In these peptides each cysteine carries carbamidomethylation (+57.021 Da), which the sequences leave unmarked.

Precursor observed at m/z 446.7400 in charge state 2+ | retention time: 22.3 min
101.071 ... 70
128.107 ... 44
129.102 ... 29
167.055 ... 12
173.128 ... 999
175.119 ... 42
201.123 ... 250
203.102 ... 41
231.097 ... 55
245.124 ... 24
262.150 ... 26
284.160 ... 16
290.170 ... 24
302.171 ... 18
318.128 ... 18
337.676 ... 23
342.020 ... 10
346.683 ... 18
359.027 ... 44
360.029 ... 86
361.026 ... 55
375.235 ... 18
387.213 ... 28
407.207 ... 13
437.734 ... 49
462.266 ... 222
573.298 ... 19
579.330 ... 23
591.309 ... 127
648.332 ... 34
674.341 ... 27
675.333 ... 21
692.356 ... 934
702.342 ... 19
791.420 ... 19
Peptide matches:
  TVTESLSR - 0.99
Formula: C36H65N11O15
Precursor mass error: -0.8 ppm
Bonds covered: 7 of 7
Organism: Toxoplasma gondii
Precursor neutral mass: 891.465 Da
Peak assignments:
* 173.128 = a2
* 175.119 = y1
* 201.123 = b2
* 203.102 = TE-28 internal
* 231.097 = TE internal
* 245.124 = y2-17
* 262.150 = y2
* 284.160 = b3-18
* 302.171 = b3
* 318.128 = TES internal
* 337.676 = y6-18^2
* 346.683 = y6^2
* 375.235 = y3
* 387.213 = y7-18^2
* 437.734 = p-18^2
* 462.266 = y4
* 573.298 = y5-18
* 591.309 = y5
* 674.341 = y6-18
* 675.333 = y6-17
* 692.356 = y6
* 791.420 = y7

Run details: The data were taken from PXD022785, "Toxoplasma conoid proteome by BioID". This one is from Toxoplasma gondii RH. Sample details: strain: RH Δku80 TATi; material: tachyzoites; treatment: biotin; dose: 150 µM; time: 24 h; medium: ED1 medium in human foreskin fibroblasts; extract: streptavidin pulldown. The protease here was trypsin. The data come from Q Exactive.